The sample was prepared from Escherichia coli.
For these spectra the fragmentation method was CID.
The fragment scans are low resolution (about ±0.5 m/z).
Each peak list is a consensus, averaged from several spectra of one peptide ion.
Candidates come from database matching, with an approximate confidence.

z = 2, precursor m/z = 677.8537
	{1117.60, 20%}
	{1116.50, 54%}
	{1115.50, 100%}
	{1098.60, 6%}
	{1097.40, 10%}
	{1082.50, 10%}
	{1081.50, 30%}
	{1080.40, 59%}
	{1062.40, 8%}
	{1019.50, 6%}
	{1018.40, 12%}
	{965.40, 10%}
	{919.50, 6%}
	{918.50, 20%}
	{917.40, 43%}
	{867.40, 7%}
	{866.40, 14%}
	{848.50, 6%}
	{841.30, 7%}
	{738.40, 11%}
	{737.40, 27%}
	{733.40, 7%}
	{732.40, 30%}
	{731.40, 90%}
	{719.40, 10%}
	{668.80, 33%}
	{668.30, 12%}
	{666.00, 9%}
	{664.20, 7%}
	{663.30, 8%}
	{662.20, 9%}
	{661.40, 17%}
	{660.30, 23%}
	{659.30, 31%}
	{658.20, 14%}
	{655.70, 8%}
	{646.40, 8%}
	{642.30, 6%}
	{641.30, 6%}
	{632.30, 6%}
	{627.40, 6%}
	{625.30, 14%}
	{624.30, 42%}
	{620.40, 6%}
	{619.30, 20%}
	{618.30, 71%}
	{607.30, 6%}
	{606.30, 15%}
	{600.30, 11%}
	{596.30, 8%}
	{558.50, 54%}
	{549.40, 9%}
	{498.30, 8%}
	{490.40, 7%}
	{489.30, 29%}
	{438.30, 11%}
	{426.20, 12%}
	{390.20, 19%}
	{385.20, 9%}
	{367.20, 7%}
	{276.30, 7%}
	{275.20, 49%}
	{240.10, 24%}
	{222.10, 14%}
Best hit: E[Glu->pyro-Glu]KPTWLEVDAGK, probability 99%
Taxon: Escherichia coli
Peak labels:
  1115.50 y(10)+
  731.40 y(7)+
  618.30 y(6)+
  1080.40 b(9)+
  1116.50 y(10)+ M+1
  558.50 y(10)++
  275.20 y(3)+
  917.40 y(8)+
  624.30 b(5)+
  668.80 precursor-H2O++
  1081.50 b(9)+ M+1
  732.40 y(7)+ M+1
  489.30 y(5)+
  737.40 b(6)+
  240.10 b(2)+
  619.30 y(6)+ M+1
  918.50 y(8)+ M+1
  390.20 y(4)+
  606.30 b(5)-H2O+
  625.30 b(5)+ M+1
  866.40 b(7)+
  222.10 b(2)-H2O+
  1018.40 y(9)+
  600.30 y(6)-H2O+
  438.30 b(4)+
  738.40 b(6)+ M+1
  965.40 b(8)+
  719.40 b(6)-H2O+
  549.40 y(10)-H2O++
  596.30 a(5)+
  867.40 b(7)+ M+1
  490.40 y(5)+ M+1
  1019.50 y(9)+ M+1
  848.50 b(7)-H2O+